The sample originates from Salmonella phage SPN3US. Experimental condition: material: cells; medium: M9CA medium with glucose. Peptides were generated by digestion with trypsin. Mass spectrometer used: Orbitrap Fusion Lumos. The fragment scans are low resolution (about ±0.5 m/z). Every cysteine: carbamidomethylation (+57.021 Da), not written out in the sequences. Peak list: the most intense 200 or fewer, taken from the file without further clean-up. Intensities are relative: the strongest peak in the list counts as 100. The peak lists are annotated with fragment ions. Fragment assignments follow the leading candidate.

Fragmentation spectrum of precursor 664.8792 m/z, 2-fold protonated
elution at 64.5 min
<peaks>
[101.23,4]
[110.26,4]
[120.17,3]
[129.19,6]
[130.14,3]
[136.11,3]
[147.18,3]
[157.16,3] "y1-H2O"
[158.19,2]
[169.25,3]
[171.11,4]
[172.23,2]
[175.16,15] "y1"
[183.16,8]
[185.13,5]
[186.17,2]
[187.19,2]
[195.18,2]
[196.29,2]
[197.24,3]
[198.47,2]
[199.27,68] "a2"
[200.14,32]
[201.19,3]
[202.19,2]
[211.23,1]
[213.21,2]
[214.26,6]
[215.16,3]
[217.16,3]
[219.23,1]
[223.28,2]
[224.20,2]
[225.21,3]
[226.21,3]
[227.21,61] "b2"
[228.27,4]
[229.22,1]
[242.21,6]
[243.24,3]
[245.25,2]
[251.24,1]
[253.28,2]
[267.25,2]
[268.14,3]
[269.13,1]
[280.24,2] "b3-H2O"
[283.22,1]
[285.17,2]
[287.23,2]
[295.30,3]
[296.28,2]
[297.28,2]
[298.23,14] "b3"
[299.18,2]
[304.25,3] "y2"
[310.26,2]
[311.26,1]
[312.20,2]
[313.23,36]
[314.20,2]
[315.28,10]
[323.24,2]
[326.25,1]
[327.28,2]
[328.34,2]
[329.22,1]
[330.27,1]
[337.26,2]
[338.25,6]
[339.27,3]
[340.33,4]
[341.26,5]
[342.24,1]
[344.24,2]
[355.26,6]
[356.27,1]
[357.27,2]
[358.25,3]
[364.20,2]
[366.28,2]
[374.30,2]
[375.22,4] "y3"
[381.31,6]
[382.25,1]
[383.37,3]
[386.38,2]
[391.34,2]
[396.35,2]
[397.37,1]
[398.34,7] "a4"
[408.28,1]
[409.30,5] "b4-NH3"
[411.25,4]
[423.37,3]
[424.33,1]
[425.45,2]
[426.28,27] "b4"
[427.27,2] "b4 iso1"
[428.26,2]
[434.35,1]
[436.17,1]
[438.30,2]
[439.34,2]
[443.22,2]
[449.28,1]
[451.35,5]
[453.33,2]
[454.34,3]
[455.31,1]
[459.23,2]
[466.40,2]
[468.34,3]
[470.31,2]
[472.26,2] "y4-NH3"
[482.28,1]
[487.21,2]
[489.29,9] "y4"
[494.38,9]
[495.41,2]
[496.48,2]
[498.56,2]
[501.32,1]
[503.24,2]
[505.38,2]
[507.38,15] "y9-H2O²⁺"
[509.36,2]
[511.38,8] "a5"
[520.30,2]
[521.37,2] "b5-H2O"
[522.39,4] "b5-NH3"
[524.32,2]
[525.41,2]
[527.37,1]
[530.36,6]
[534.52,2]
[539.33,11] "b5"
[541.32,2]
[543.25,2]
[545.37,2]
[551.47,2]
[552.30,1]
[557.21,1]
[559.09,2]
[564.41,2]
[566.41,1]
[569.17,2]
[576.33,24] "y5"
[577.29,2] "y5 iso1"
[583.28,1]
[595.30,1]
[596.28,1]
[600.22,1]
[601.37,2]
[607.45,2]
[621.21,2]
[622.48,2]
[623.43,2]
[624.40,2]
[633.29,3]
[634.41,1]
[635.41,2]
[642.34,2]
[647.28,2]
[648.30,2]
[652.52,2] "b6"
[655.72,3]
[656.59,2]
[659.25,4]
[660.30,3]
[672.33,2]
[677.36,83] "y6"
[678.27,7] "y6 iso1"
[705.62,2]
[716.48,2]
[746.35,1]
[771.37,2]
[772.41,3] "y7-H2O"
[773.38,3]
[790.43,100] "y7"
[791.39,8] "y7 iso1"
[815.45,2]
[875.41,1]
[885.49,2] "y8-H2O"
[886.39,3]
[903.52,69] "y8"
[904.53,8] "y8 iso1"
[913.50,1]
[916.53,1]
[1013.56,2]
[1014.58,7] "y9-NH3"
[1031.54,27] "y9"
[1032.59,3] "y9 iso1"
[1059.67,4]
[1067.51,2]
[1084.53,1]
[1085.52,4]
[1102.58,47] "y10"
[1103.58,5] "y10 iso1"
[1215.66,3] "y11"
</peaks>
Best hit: LLAQLITSNAER (prob. 99%)
Molecular formula: C57H101N17O19
Error: -1.6 ppm
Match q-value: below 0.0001
From protein: Uncharacterized protein (SPN3US_0109, G5DEK2)
Protein's organism: Salmonella phage
Measured neutral mass: 1327.744 Da
Residues the ladder does not order: none